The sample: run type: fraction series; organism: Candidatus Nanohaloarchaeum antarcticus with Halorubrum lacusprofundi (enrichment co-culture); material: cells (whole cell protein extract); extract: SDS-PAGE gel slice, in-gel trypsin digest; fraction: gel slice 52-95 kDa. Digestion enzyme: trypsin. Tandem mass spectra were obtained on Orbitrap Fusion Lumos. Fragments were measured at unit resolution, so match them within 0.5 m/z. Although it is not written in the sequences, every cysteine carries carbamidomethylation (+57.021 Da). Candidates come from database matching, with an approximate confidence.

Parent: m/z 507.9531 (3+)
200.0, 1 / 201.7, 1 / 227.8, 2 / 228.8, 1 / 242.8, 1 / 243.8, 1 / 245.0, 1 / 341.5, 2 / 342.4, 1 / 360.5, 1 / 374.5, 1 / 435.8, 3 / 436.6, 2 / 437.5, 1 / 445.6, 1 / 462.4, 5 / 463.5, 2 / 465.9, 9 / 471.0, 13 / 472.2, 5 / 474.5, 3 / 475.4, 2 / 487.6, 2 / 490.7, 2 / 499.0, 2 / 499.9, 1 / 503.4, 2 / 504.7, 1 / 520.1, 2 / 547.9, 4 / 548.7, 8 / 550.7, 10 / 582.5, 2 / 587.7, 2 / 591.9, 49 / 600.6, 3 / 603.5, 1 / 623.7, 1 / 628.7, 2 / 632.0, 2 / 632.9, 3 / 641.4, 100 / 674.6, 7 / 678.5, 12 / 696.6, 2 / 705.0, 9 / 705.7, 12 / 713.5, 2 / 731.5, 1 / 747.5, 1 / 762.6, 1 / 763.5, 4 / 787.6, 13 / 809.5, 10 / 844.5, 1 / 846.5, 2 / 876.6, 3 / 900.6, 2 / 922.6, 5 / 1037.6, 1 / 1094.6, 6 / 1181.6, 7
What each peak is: y4 (550.7); y5 +K (678.5); y6 +M (809.5); y7 +L (922.6); y9 +GD (1094.6); y9²⁺ (547.9); y10 +S (1181.6); y12²⁺ +KV (705.0); b6 (600.6); b7 +L (713.5); b12²⁺ (674.6); y11-H2O²⁺ (632.0)
Hits:
1. LKVSGDLMKDLFR [almost certain, 99%]
Calculated mass: 1520.8385 Da | Mass error: -0.7 ppm | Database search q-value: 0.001